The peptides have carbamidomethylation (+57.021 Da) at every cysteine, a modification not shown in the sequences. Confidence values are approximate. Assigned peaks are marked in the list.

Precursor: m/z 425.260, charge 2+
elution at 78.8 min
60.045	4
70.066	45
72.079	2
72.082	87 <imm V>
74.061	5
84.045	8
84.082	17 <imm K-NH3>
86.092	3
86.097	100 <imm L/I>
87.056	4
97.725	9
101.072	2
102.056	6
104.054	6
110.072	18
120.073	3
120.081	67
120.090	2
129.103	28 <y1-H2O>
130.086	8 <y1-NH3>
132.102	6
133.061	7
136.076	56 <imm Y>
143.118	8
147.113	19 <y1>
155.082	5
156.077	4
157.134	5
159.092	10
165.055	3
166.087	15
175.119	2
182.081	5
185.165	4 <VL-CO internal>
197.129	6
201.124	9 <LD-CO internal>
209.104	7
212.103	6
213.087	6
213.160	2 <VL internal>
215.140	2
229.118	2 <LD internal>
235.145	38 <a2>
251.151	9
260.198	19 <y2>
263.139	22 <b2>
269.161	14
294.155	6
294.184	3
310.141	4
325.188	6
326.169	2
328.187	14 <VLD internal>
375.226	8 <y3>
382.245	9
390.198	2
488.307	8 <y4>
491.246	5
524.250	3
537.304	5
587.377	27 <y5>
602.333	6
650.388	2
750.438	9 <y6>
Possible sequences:
1. VYVLDIK (confidence 0.99)
Calculated mass: 848.5008 Da | Share of listed intensity explained: 57% | Protein's organism: Nematostella vectensis | Precursor neutral mass: 848.505 Da | Order not fixed by the main ion series: none

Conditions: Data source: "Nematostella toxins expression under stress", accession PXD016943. The sample is from Nematostella vectensis. The sample: material: whole polyps (3 females pooled); strain: North Carolina population; treatment: control (20 °C, normal conditions). Protease: trypsin. Instrument and fragmentation method: Q Exactive, HCD.